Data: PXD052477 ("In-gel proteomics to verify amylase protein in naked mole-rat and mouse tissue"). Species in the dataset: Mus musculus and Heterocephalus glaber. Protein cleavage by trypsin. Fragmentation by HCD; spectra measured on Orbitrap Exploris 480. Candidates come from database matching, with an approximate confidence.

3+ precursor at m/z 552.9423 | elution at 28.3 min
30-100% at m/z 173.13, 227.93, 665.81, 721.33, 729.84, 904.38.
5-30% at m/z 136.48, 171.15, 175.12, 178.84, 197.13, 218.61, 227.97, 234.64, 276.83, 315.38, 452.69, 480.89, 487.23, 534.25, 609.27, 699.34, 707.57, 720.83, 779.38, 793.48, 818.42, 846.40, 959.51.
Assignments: 175.12 = y1, 234.64 = y3^2, 487.23 = y7^2, 609.27 = y9^2, 665.81 = y10^2, 729.84 = y11^2, 779.38 = y12^2, 720.83 = y11-H2O^2, 721.33 = y11-NH3^2, 171.15 = a2
Peptide: VVQLDENFEDRHR
Chance of being right: 99%
Precursor error: +2.1 ppm | Backbone bonds with an ion: 7 of 12 | Measured neutral mass: 1655.805 Da